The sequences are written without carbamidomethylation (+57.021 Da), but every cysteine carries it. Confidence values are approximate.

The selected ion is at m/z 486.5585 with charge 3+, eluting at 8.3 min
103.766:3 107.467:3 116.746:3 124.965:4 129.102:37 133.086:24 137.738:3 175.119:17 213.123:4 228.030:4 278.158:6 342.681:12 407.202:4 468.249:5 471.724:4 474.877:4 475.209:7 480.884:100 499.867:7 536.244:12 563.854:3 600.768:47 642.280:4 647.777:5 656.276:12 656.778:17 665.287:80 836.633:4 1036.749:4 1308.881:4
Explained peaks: y_1 175.119, y_4++ 278.158, y_5++ 342.681, y_6++ 407.202, y_7++ 471.724, y_8++ 536.244, y_9++ 600.768, y_10++ 665.287, b_10++ 642.280, y_10-H2O++ 656.276, y_10-NH3++ 656.778, precursor-NH3+++ 480.884
Candidate sequences:
1. KEEEEEESHRR [high, 99%]
Mods: none
Elemental formula: C57H92N20O25
Monoisotopic mass: 1456.6542 Da
From protein: Zinc finger protein 608 (ZNF608, Q9ULD9)

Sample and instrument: Sample origin: Homo sapiens. Experimental condition: strain: HEK293T; medium: DMEM with 10% fetal calf serum and 2 mM glutamine; method: Q Exactive, HCD, label-free. The protein sample was treated with trypsin for digestion. Spectra were acquired by HCD fragmentation.